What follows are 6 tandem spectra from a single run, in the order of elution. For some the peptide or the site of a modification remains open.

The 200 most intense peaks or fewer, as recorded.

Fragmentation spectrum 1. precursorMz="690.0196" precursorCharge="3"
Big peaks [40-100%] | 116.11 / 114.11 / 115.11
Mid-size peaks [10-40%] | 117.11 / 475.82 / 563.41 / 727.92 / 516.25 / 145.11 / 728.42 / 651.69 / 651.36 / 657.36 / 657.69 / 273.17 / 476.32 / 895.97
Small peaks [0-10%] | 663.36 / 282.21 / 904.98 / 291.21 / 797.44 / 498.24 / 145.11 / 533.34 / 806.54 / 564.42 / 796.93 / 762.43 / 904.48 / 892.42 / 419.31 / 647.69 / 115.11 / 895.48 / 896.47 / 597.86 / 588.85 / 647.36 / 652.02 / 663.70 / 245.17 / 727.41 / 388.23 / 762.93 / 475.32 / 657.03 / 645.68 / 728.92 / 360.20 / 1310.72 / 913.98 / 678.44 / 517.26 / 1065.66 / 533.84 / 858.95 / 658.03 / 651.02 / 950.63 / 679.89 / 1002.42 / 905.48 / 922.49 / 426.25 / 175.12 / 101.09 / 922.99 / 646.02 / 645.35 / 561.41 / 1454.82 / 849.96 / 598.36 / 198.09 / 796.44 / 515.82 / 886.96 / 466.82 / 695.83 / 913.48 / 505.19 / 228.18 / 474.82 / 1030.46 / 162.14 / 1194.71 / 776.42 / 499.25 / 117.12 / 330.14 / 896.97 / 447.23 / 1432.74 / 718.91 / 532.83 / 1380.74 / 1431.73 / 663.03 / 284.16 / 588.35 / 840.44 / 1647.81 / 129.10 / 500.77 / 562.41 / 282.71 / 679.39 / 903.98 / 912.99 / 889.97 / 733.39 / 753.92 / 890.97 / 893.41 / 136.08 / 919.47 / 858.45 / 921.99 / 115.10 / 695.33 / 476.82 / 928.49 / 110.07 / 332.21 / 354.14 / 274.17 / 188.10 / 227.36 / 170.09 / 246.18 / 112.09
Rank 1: (itraq4)-QSSS(ph)PYEDK(itraq4)DK(itraq4)K(itraq4)
Est. probability: 99%
Could also be: none
Modified residues: an iTRAQ 4-plex tag on the N-terminus, phosphorylation on S4, an iTRAQ 4-plex tag on K9, an iTRAQ 4-plex tag on K11 and an iTRAQ 4-plex tag on K12 | Protein's organism: Mus musculus
Peaks accounted for: 116.11 is reporter ion, 114.11 is reporter ion, 115.11 is reporter ion, 117.11 is reporter ion, 475.82 is y4(2+), 563.41 is y2, 727.92 is y8(2+), 516.25 is b4-98, 145.11 is cleaved tag, 728.42 is y8(2+) 13C, 657.36 is prec-98(3+), 657.69 is prec-98(3+) 13C, 273.17 is b1, 476.32 is y4(2+) 13C, 282.21 is y2(2+), 291.21 is y1, 533.34 is y5(2+), 564.42 is y2 13C, 762.43 is y9-98(2+), 892.42 is int. PYEDK(itraq4)D, 115.11 is reporter ion, 597.86 is y6(2+), 588.85 is y6-18(2+), 245.17 is a1, 388.23 is int. DK(itraq4), 762.93 is y9-98(2+) 13C, 728.92 is y8(2+) 13C2, 360.20 is b2, 678.44 is y3, 517.26 is b4-98 13C, 1065.66 is y5, 533.84 is y5(2+) 13C, 658.03 is prec-98(3+) 13C2, 950.63 is y4, 1454.82 is y8, 598.36 is y6(2+) 13C, 466.82 is y4-18(2+), 505.19 is int. PYED, 1194.71 is y6, 117.12 is reporter ion, 447.23 is b3, 718.91 is y8-18(2+), 840.44 is b11-98(2+), 282.71 is y2(2+) 13C, 679.39 is y7(2+), 893.41 is int. PYEDK(itraq4)D 13C, 136.08 is immonium Y, 115.10 is reporter ion, 476.82 is y4(2+) 13C2, 332.21 is a2, 274.17 is b1 13C, 246.18 is a1 13C

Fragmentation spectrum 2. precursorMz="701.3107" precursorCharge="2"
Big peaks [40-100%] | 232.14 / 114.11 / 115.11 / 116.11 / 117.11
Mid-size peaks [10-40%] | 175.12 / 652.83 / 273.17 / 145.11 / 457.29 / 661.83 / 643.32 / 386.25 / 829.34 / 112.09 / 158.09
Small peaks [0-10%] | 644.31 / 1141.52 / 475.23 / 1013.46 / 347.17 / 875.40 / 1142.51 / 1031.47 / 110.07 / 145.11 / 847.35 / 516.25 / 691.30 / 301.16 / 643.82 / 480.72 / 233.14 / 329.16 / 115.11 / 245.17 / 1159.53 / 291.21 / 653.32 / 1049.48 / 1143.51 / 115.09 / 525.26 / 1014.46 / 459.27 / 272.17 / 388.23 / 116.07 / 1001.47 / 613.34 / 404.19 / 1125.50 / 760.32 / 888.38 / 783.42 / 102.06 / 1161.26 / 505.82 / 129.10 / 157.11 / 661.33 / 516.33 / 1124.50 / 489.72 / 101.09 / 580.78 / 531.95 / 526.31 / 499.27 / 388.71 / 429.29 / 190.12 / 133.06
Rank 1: (itraq4)-QLASS(ph)SEAGDGR
Est. probability: 60%
Could also be: (itraq4)-QLAS(ph)SSEAGDGR (35%)
Protein's organism: Mus musculus
Peaks accounted for under the best match: 232.14 is y2, 114.11 is reporter ion, 115.11 is reporter ion, 116.11 is reporter ion, 117.11 is reporter ion, 175.12 is y1, 273.17 is b1, 145.11 is cleaved tag, 457.29 is b3, 386.25 is b2, 112.09 is immonium R-17, 158.09 is y1-17, 475.23 is y5, 347.17 is y3, 1031.47 is y11-98, 847.35 is y9-98, 691.30 is y7, 233.14 is y2 13C, 329.16 is y3-18, 115.11 is reporter ion, 245.17 is a1, 613.34 is b5-98, 404.19 is y4, 760.32 is y8-98, 102.06 is immonium E, 157.11 is y1-18, 526.31 is b4-18, 429.29 is a3

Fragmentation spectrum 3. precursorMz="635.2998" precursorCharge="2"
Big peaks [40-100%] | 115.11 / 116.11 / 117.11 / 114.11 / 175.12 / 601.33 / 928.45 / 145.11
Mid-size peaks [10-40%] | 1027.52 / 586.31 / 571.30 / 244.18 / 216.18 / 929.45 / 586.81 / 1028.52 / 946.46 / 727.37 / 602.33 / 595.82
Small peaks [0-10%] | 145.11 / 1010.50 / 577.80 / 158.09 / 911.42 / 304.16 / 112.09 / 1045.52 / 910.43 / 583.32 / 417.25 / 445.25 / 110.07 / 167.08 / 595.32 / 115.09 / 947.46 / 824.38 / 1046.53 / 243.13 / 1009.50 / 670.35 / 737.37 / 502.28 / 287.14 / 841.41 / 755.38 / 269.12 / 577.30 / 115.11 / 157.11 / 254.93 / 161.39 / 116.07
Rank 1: (itraq4)-VSNGS(ph)PSLER
Est. probability: 98%
Could also be: none
Modified residues: an iTRAQ 4-plex tag on the N-terminus and phosphorylation on S5 | Protein's organism: Mus musculus
Peaks accounted for: 115.11 is reporter ion, 116.11 is reporter ion, 117.11 is reporter ion, 114.11 is reporter ion, 175.12 is y1, 601.33 is y5, 928.45 is y9-98, 145.11 is cleaved tag, 586.31 is prec-98(2+), 571.30 is b5-98, 244.18 is b1, 216.18 is a1, 929.45 is y9-98 13C, 586.81 is prec-98(2+) 13C, 727.37 is y7-98, 602.33 is y5 13C, 158.09 is y1-17, 304.16 is y2, 112.09 is immonium R-17, 583.32 is y5-18, 417.25 is y3, 445.25 is b3, 243.13 is int. LE, 670.35 is y6-98, 502.28 is b4, 287.14 is y2-17, 841.41 is y8-98, 755.38 is b7-98, 115.11 is reporter ion, 157.11 is y1-18

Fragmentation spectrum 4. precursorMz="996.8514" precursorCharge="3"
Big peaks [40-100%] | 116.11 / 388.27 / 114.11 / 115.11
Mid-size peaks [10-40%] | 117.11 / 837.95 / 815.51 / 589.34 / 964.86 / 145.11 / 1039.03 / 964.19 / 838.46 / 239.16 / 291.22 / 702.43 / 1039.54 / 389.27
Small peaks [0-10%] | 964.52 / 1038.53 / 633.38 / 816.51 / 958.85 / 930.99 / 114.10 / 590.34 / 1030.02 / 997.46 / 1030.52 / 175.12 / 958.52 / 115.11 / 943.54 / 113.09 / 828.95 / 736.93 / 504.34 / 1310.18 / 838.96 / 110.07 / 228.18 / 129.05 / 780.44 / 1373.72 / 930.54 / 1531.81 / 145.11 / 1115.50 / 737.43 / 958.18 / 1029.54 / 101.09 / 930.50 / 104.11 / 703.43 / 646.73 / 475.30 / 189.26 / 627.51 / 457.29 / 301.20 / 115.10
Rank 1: (itraq4)-SK(itraq4)ES(ph)LQEAGK(itraq4)SDANTDLIGGSPK(itraq4)
Est. probability: 75%
Could also be: (itraq4)-SK(itraq4)ESLQEAGK(itraq4)S(ph)DANTDLIGGSPK(itraq4) (25%)
Protein's organism: Mus musculus
Peaks accounted for under the best match: 116.11 is reporter ion, 388.27 is y2, 114.11 is reporter ion, 115.11 is reporter ion, 117.11 is reporter ion, 837.95 is b12-98(2+), 815.51 is y7, 589.34 is y5, 964.86 is prec-98(3+) 13C2, 145.11 is cleaved tag, 964.19 is prec-98(3+), 838.46 is b12-98(2+) 13C, 291.22 is y1, 702.43 is y6, 389.27 is y2 13C, 964.52 is prec-98(3+) 13C, 633.38 is b3, 816.51 is y7 13C, 590.34 is y5 13C, 115.11 is reporter ion, 943.54 is b6-98, 736.93 is b10-98(2+), 504.34 is b2, 838.96 is b12-98(2+) 13C2, 780.44 is b11-98(2+), 930.54 is y8, 737.43 is b10-98(2+) 13C, 1029.54 is y18-18(2+), 930.50 is b14-98(2+), 703.43 is y6 13C, 475.30 is y3, 457.29 is y3-18

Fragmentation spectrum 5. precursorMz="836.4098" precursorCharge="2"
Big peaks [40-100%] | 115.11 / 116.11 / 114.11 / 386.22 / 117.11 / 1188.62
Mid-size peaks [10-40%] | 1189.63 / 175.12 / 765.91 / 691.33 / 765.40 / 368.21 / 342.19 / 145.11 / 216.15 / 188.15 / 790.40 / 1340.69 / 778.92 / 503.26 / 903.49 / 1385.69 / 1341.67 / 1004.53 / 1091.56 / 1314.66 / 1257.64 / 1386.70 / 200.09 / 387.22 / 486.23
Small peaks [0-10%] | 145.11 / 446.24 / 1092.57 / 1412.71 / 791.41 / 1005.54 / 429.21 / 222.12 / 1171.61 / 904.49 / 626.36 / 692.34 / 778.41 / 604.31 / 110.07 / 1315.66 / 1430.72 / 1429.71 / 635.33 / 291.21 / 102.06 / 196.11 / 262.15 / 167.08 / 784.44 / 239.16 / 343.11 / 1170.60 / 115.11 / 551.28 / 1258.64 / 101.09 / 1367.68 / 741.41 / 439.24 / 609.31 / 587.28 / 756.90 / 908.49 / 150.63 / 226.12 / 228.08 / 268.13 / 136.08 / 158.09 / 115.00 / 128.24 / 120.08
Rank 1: (itraq4)-ATS(ph)PSTLVSTGPSSR
Est. probability: 98%
Could also be: none
Modified residues: an iTRAQ 4-plex tag on the N-terminus and phosphorylation on S3 | Protein's organism: Mus musculus
Peaks accounted for: 115.11 is reporter ion, 116.11 is reporter ion, 114.11 is reporter ion, 386.22 is b3-98, 117.11 is reporter ion, 1188.62 is y12, 1189.63 is y12 13C, 175.12 is y1, 691.33 is y7, 145.11 is cleaved tag, 216.15 is b1, 188.15 is a1, 790.40 is y8, 503.26 is y5, 903.49 is y9, 1004.53 is y10, 1091.56 is y11, 1257.64 is y13-98, 387.22 is b3-98 13C, 486.23 is y5-17, 446.24 is y4, 1092.57 is y11 13C, 791.41 is y8 13C, 1005.54 is y10 13C, 429.21 is y4-17, 904.49 is y9 13C, 692.34 is y7 13C, 604.31 is y6, 262.15 is y2, 784.44 is b7-98, 1170.60 is y12-18, 115.11 is reporter ion, 1258.64 is y13-98 13C, 587.28 is y6-17, 158.09 is y1-17

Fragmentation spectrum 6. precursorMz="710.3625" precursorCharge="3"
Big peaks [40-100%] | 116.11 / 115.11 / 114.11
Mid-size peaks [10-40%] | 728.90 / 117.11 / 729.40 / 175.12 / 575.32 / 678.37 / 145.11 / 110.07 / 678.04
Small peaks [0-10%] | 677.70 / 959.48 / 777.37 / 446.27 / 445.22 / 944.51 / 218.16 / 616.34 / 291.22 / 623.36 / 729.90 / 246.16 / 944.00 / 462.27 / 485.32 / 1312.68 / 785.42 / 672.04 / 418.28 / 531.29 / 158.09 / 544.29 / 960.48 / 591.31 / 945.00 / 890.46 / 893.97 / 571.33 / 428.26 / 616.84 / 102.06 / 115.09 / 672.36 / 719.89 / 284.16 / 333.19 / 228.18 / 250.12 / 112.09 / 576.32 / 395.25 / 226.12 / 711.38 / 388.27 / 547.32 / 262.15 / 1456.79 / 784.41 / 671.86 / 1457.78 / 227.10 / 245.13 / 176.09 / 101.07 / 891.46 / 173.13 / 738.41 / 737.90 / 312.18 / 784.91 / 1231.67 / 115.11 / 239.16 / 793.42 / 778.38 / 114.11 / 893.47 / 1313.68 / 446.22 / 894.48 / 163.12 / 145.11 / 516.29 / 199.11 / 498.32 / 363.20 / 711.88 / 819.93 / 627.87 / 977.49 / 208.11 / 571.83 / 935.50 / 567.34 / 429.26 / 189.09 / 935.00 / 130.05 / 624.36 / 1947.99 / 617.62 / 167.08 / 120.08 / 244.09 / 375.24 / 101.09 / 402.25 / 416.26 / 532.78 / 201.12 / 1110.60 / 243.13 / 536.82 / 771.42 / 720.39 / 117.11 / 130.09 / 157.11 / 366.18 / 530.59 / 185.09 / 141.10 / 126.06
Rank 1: (itraq4)-TSLEPQK(itraq4)S(ph)LGEESLSR
Est. probability: 99%
Could also be: none
Modified residues: an iTRAQ 4-plex tag on the N-terminus, an iTRAQ 4-plex tag on K7 and phosphorylation on S8 | Protein's organism: Mus musculus
Peaks accounted for: 116.11 is reporter ion, 115.11 is reporter ion, 114.11 is reporter ion, 728.90 is y12-98(2+), 117.11 is reporter ion, 729.40 is y12-98(2+) 13C, 175.12 is y1, 575.32 is b4, 678.37 is prec-98(3+) 13C2, 145.11 is cleaved tag, 678.04 is prec-98(3+) 13C, 677.70 is prec-98(3+), 959.48 is y9-98, 777.37 is y7, 446.27 is b3, 218.16 is a1, 616.34 is y10-98(2+), 729.90 is y12-98(2+) 13C2, 246.16 is b1, 462.27 is y4, 785.42 is b12-98(2+), 418.28 is a3, 158.09 is y1-17, 960.48 is y9-98 13C, 591.31 is y5, 890.46 is y8, 571.33 is b8-98(2+), 428.26 is b3-18, 616.84 is y10-98(2+) 13C, 102.06 is immonium E, 333.19 is b2, 112.09 is immonium R-17, 576.32 is b4 13C, 226.12 is int. PQ, 547.32 is a4, 262.15 is y2, 1456.79 is y12-98, 227.10 is int. EP, 245.13 is y2-17, 101.07 is immonium Q, 891.46 is y8 13C, 173.13 is int. SL-28, 1231.67 is y10-98, 115.11 is reporter ion, 793.42 is y13-98(2+), 778.38 is y7 13C, 114.11 is reporter ion, 893.47 is y15-98(2+), 199.11 is int. EP-28, 498.32 is int. PQK(itraq4), 627.87 is b9-98(2+), 571.83 is b8-98(2+) 13C, 375.24 is y3, 201.12 is int. SL, 243.13 is int. LE, 536.82 is b7(2+), 117.11 is reporter ion, 157.11 is y1-18

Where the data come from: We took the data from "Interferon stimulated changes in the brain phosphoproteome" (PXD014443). Species sampled: Mus musculus. Conditions of this sample: material: primary astrocytes; extract: singly phosphorylated peptides; fraction: 2. Digestion enzyme: trypsin. Spectrometer: Q Exactive.